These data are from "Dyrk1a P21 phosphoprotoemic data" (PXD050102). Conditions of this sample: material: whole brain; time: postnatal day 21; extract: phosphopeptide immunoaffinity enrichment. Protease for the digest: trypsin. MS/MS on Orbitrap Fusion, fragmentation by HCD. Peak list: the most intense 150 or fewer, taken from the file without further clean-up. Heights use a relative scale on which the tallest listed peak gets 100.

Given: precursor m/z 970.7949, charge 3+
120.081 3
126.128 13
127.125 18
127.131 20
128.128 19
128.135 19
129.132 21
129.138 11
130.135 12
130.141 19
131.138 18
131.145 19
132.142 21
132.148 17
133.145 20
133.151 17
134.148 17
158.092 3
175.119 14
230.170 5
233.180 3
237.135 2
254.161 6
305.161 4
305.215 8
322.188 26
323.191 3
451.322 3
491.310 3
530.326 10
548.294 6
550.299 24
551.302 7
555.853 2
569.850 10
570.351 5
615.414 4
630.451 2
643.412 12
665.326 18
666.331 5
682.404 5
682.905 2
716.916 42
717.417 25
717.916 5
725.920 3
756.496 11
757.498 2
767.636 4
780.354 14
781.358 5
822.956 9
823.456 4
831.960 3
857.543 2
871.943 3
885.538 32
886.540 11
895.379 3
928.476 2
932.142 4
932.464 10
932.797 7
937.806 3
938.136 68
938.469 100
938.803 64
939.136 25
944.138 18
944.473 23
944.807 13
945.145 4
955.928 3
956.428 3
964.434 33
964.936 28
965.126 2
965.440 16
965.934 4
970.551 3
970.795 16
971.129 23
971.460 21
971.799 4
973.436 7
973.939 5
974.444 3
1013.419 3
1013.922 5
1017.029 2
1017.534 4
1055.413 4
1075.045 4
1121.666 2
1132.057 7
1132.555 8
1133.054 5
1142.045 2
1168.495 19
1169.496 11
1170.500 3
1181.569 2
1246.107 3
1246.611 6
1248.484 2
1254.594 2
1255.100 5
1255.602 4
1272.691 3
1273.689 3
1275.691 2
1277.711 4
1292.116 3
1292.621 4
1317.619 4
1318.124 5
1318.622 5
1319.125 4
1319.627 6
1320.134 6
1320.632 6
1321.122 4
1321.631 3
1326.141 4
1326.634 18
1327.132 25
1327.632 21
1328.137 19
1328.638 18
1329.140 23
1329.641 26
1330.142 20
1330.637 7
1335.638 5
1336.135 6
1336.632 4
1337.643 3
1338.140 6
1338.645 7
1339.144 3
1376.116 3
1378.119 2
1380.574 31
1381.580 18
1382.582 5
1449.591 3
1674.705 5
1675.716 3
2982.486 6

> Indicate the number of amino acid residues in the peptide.
The peptide is 21 residues long.

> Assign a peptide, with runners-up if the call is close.
[+304.2071]-PQILEPRPQS[+79.9663]PDLC[+57.0215]DDDVEFR - high

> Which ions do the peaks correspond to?
175.119 y1 +R | 322.188 y2 +F | 550.299 y4 +VE | 665.326 y5 +D | 780.354 y6 +D | 895.379 y7 +D | 1055.413 y8 +C[+57.0215] | 1168.495 y9 +L | 1380.574 y11 +PD | 1013.419 y16 2+ | 530.326 b2 +[+304.2071]-PQ | 643.412 b3 +I | 756.496 b4 +L | 885.538 b5 +E | 569.850 b7 2+ +PR | 682.404 b9 2+ +PQ | 871.943 b12 2+ +S[+79.9663]PD | 158.092 y1-NH3 | 305.161 y2-NH3 | 1449.591 y12-H3PO4 | 1674.705 y14-H3PO4 | 964.434 y16-H3PO4 2+ | 1121.666 b7-NH3 | 716.916 b10-H3PO4 2+ | 822.956 b12-H3PO4 2+ | 1017.029 b15-H3PO4 2+ | 1132.057 b17-H3PO4 2+ | 1246.107 b19-H3PO4 2+ | 615.414 a3 | 857.543 a5 | 938.136 prec-H3PO4 3+ | 965.126 prec-NH3 3+ | 970.795 prec 3+ | 254.161 PR internal | 120.081 Imm-F | 305.215 whole tag | 126.128 tag reporter | 127.125 tag reporter | 127.131 tag reporter | 128.128 tag reporter | 128.135 tag reporter | 129.132 tag reporter | 129.138 tag reporter | 130.135 tag reporter | 130.141 tag reporter | 131.138 tag reporter | 131.145 tag reporter | 132.142 tag reporter | 132.148 tag reporter | 133.145 tag reporter | 133.151 tag reporter | 134.148 tag reporter | 323.191 y2 13C | 551.302 y4 13C | 570.351 b7 2+ 13C | 666.331 y5 13C | 682.905 b9 2+ 13C | 717.417 b10-H3PO4 2+ 13C | 717.916 b10-H3PO4 2+ 13C2 | 757.498 b4 13C | 781.358 y6 13C | 823.456 b12-H3PO4 2+ 13C | 886.540 b5 13C | 938.469 prec-H3PO4 3+ 13C | 938.803 prec-H3PO4 3+ 13C2 | 939.136 prec-H3PO4 3+ 13C3 | 964.936 y16-H3PO4 2+ 13C | 965.440 y16-H3PO4 2+ 13C2 | 965.934 y16-H3PO4 2+ 13C3 | 971.129 prec 3+ 13C | 971.460 prec 3+ 13C2 | 971.799 prec 3+ 13C3 | 1013.922 y16 2+ 13C | 1017.534 b15-H3PO4 2+ 13C | 1132.555 b17-H3PO4 2+ 13C | 1133.054 b17-H3PO4 2+ 13C2 | 1169.496 y9 13C | 1170.500 y9 13C2 | 1246.611 b19-H3PO4 2+ 13C | 1381.580 y11 13C | 1382.582 y11 13C2 | 1675.716 y14-H3PO4 13C

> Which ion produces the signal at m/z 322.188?
You are looking at y2 at m/z 322.188, which corresponds to the last 2 residues (FR), charge 1+.